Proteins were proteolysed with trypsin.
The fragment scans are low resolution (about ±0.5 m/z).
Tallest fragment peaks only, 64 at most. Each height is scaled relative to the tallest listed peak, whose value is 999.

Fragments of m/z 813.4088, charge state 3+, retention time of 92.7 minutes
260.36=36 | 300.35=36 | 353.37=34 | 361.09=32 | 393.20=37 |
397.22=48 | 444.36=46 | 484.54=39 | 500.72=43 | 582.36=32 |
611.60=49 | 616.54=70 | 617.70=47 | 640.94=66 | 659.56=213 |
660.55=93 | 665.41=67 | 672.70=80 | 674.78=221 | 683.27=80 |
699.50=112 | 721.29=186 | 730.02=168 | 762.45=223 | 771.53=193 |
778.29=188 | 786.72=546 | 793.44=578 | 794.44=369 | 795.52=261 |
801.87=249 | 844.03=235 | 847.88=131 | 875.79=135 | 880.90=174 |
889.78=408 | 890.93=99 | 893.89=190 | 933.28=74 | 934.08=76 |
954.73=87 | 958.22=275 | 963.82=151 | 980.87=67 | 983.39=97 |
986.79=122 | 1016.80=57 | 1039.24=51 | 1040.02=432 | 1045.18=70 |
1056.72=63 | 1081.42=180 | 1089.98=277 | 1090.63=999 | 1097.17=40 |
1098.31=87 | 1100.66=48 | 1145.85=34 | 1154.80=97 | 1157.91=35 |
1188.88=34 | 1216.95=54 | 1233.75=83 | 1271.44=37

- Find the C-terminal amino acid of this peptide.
  That is lysine (K).

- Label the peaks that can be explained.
    444.36 y4+
  771.53 y7+
  1056.72 y10+
  730.02 y13++
  786.72 y14++
  844.03 y15++
  893.89 y16++
  958.22 y17++
  1040.02 y18++
  361.09 b3+
  672.70 y12++ or y6+
  683.27 b11-NH3++ or b11-H2O++
  1089.98 b19++ or y19++

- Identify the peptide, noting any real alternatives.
  MQTYEVDLNKC[+57.0215]GPMVLDALIK (confident)

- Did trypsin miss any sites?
  1 skipped, after K10.

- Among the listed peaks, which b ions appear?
  b3.

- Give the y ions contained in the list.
  y4, y7, y10, y13, y14, y15, y16, y17 and y18.

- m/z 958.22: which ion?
  The peak at m/z 958.22 belongs to y17++, i.e. the last 17 residues (EVDLNKCGPMVLDALIK), charge 2+.